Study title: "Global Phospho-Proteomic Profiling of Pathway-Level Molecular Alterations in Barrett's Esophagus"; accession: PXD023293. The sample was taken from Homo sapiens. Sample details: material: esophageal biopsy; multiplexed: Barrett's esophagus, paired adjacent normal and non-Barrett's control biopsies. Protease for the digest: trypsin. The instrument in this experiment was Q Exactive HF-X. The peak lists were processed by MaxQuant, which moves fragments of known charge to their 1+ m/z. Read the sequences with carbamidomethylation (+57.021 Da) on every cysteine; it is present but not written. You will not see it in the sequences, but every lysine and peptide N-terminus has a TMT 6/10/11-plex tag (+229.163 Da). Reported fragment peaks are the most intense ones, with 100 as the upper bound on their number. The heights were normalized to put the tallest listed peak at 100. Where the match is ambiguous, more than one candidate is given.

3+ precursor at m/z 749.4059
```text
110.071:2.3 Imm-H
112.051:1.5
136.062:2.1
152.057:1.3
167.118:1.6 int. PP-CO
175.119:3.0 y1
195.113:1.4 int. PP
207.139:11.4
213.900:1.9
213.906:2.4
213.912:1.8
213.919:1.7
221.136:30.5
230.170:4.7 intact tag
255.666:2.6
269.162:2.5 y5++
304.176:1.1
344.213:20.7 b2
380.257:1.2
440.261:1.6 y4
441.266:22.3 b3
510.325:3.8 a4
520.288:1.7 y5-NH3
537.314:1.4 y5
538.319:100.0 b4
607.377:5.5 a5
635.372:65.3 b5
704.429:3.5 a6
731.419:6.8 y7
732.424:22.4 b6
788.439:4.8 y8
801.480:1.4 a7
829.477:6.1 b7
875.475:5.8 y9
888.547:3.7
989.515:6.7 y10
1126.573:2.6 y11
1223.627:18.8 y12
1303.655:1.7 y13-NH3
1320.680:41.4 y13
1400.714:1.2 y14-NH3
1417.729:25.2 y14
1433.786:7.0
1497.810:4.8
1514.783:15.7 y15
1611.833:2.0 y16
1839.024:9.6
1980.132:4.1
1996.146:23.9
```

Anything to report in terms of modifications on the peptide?
No, none.

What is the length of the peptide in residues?
A total of 21 residues.

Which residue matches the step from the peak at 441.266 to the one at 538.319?
Here the gap is 97.053, a match for proline (P) with its residue mass of 97.053.

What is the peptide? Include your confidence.
GGPPPPPPPPHNSGPPPPPAR
Posterior probability: 0.99
Runners-up: -

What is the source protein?
Actin nucleation-promoting factor WASL (WASL, O00401), residues 285 to 305.

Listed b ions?
b2, b3, b4, b5, b6 and b7.

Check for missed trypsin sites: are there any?
No missed cleavages.